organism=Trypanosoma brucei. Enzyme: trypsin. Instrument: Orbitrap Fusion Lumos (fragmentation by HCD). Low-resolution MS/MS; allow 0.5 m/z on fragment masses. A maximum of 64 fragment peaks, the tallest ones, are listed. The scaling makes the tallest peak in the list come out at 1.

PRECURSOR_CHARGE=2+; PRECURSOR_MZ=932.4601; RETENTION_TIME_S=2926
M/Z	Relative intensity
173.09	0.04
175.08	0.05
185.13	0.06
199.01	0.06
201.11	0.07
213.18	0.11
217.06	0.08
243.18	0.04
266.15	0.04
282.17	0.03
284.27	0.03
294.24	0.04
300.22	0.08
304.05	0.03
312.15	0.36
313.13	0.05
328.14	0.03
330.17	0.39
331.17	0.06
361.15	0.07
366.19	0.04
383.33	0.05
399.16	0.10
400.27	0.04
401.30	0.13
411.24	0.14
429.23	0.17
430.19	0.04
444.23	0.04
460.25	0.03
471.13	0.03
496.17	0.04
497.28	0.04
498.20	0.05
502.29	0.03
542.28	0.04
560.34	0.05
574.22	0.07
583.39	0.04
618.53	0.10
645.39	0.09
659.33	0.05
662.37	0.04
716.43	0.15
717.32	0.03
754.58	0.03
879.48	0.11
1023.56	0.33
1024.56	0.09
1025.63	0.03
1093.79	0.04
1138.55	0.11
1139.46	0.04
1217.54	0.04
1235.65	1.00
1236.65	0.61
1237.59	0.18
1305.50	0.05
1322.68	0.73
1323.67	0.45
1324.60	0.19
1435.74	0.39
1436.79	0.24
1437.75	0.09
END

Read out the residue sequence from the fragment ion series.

The precursor appears at m/z 932.4601 with charge 2+; its neutral mass is 1862.906 Da.

y ladder as read from the C-terminus, with water plus a proton (19.018) as the base:
y1 175.08: +156.06 = R
y ion 361.15: +186.07 = maybe W, or A + D, or E + G, or S + V; order not shown
y ion 460.25: +99.10 = V
y ion 574.22: +113.97 = N
y ion 645.39: +71.17 = A
y ion 716.43: +71.04 = A
y ion 879.48: +163.05 = Y
y ion 1023.56: +144.08 = maybe G + S; order not shown
y ion 1138.55: +114.99 = D
y ion 1235.65: +97.10 = P
y ion 1322.68: +87.03 = S
y ion 1435.74: +113.06 = L/I
Last y ion to MH+: 428.17 = an unassigned stretch

b series, N-terminal end first, starting from the mass of a proton (1.007):
b2 217.06: +216.05 = maybe D + T, or E + S; order not shown
b3 330.17: +113.11 = L/I
b4 429.23: +99.06 = V
b5 542.28: +113.05 = L/I

So far the sequence reads (216.05 Da)LVLSPD(144.08 Da)YAANV(186.07 Da)R, with masses in place of the unread parts. Any L could be I.

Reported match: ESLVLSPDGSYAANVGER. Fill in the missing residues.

Gap 216.05 -> ES (216.075)
Gap 144.08 -> GS (144.053)
Gap 186.07 -> GE (186.064)
Total: 1862.901 Da calculated, 1862.906 Da from the precursor.

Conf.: firm, 99%
Ions assigned: 175.08 [y1], 361.15 [y3], 460.25 [y4], 574.22 [y5], 645.39 [y6], 716.43 [y7], 879.48 [y8], 1023.56 [y10], 1138.55 [y11], 1235.65 [y12], 618.53 [y12²⁺], 1322.68 [y13], 1435.74 [y14], 217.06 [b2], 330.17 [b3], 429.23 [b4], 542.28 [b5], 1217.54 [y12-H2O], 199.01 [b2-H2O], 312.15 [b3-H2O], 411.24 [b4-H2O], 401.30 [a4], 430.19 [b4+i], 717.32 [y7+i], 1024.56 [y10+i], 1139.46 [y11+i], 1236.65 [y12+i], 1323.67 [y13+i], 1436.79 [y14+i]